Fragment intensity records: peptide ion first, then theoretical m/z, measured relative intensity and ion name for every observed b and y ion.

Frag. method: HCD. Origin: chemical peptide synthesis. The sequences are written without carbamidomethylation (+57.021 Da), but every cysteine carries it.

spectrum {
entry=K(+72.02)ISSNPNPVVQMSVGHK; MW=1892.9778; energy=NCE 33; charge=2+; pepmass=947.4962
|m/z|Abundance|assignment|
|---|---|---|
|1292.678|83|y12|
|1081.582|95|y10|
|786.393|39|y7|
|658.334|43|y6|
|401.239|100|b3|
|341.193|50|y3|
|314.207|97|b2|
}

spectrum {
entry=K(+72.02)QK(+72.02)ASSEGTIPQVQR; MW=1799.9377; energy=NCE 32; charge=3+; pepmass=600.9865
|m/z|Abundance|assignment|
|---|---|---|
|1174.595|1|b10|
|1114.585|1|y10|
|1061.511|5|b9|
|898.510|1|y8|
|841.489|1|y7|
|740.441|2|y6|
|736.889|2|y13^2+|
|687.367|2|b5|
|627.357|100|y5|
|600.335|11|b4|
|531.259|1|b9^2+|
|530.305|13|y4|
|529.298|13|b3|
|514.280|1|y9^2+|
|480.735|1|b8^2+|
|452.225|3|b7^2+|
|402.246|5|y3|
|387.703|1|b6^2+|
|370.724|1|y6^2+|
|344.187|2|b5^2+|
|329.182|10|b2|
|314.182|18|y5^2+|
|303.178|5|y2|
|300.671|2|b4^2+|
|175.119|30|y1|
}

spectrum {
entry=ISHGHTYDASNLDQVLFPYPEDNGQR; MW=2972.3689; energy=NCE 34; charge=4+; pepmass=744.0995
|m/z|Abundance|assignment|
|---|---|---|
|1411.624|7|b13|
|1335.633|7|y11|
|1296.597|3|b12|
|1222.549|22|y10|
|1183.513|10|b11|
|1075.480|100|y9|
|1069.470|9|b10|
|996.477|5|y17^2+|
|982.438|7|b9|
|978.428|11|y8|
|911.401|5|b8|
|839.397|6|y14^2+|
|819.879|22|b15^2+|
|815.364|84|y7|
|796.374|14|b7|
|770.345|57|b14^2+|
|718.311|8|y6|
|706.315|31|b13^2+|
|668.320|13|y11^2+|
|648.802|23|b12^2+|
|633.310|2|b6|
|611.778|7|y10^2+|
|592.260|32|b11^2+|
|589.269|14|y5|
|538.244|5|y9^2+|
|535.239|5|b10^2+|
|532.263|5|b5|
|491.723|7|b9^2+|
|489.717|3|y8^2+|
|474.242|22|y4|
|471.213|3|b13^3+|
|456.204|5|b8^2+|
|408.186|24|y7^2+|
|360.199|3|y3|
|338.182|4|b3|
|303.178|2|y2|
|201.123|16|b2|
|175.119|19|y1|
}

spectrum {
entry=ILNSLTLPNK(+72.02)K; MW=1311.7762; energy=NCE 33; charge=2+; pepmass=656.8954
|m/z|Abundance|assignment|
|---|---|---|
|1199.699|4|y10|
|1086.615|28|y9|
|972.572|14|y8|
|885.540|13|y7|
|772.456|37|y6|
|671.409|19|y5|
|558.325|100|y4|
|461.272|6|y3|
|428.250|7|b4|
|347.229|11|y2|
|341.218|7|b3|
|227.175|19|b2|
|147.113|12|y1|
}

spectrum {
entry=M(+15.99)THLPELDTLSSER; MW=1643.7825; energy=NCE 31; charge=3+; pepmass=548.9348
|m/z|Abundance|assignment|
|---|---|---|
|1054.487|2|b9|
|953.440|7|b8|
|920.468|2|y8|
|838.413|10|b7|
|807.384|13|y7|
|725.329|36|b6|
|692.357|73|y6|
|671.321|1|b12^2+|
|630.328|2|y11^2+|
|596.286|5|b5|
|591.310|44|y5|
|584.289|3|b10^2+|
|527.747|3|b9^2+|
|525.259|4|y9^2+|
|499.233|28|b4|
|478.226|100|y4|
|477.223|5|b8^2+|
|460.738|4|y8^2+|
|419.710|6|b7^2+|
|391.194|24|y3|
|386.149|9|b3|
|363.168|15|b6^2+|
|304.162|6|y2|
|250.120|5|b4^2+|
|196.100|4|y3^2+|
|175.119|93|y1|
}

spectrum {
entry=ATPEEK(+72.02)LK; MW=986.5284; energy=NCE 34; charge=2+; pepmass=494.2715
|m/z|Abundance|assignment|
|---|---|---|
|815.451|57|y6|
|718.398|48|y5|
|589.356|32|y4|
|528.230|1|b5|
|460.313|13|y3|
|458.753|3|y7^2+|
|408.229|100|y6^2+|
|399.187|1|b4|
|270.145|1|b3|
|260.197|7|y2|
|173.092|19|b2|
|147.113|29|y1|
}

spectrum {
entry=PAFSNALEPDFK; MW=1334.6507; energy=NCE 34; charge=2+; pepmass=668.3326
|m/z|Abundance|assignment|
|---|---|---|
|1238.605|14|y11|
|1167.568|28|y10|
|1020.500|27|y9|
|933.468|10|y8|
|927.457|3|b9|
|830.404|5|b8|
|819.425|15|y7|
|748.388|18|y6|
|635.304|15|y5|
|588.278|6|b6|
|517.241|4|b5|
|506.261|100|y4|
|409.208|6|y3|
|403.198|6|b4|
|316.166|16|b3|
|294.181|58|y2|
|169.097|69|b2|
|147.113|29|y1|
}

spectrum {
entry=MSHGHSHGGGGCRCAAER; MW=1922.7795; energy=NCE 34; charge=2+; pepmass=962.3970
|m/z|Abundance|assignment|
|---|---|---|
|1093.463|12|y10|
|922.398|100|y7|
|219.080|10|b2|
|175.119|48|y1|
}

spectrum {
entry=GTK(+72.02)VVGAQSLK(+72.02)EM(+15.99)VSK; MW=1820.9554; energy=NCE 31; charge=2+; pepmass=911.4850
|m/z|Abundance|assignment|
|---|---|---|
|1663.894|3|y14|
|1463.777|11|y13|
|1364.709|43|y12|
|1342.721|1|b12|
|1265.641|55|y11|
|1208.619|4|y10|
|1137.582|11|y9|
|1013.563|4|b10|
|1009.523|18|y8|
|922.491|8|y7|
|832.450|1|y14^2+|
|809.407|10|y6|
|732.392|3|y13^2+|
|685.388|8|b7|
|633.324|3|y11^2+|
|614.351|5|b6|
|609.291|20|y5|
|604.813|3|y10^2+|
|569.295|4|y9^2+|
|557.329|10|b5|
|480.249|15|y4|
|458.261|58|b4|
|359.193|100|b3|
|333.213|1|y3|
|234.145|16|y2|
|159.076|10|b2|
|147.113|28|y1|
}

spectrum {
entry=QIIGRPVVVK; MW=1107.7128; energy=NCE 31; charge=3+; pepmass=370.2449
|m/z|Abundance|assignment|
|---|---|---|
|962.615|1|b9|
|867.577|1|y8|
|764.478|1|b7|
|754.493|1|y7|
|568.357|1|b5|
|541.371|6|y5|
|490.834|11|y9^2+|
|481.811|9|b9^2+|
|434.292|82|y8^2+|
|432.277|1|b8^2+|
|377.750|100|y7^2+|
|349.240|5|y6^2+|
|345.250|2|y3|
|333.208|1|b6^2+|
|284.682|2|b5^2+|
|271.189|6|y5^2+|
|246.181|22|y2|
|242.150|6|b2|
|173.128|3|y3^2+|
|147.113|72|y1|
}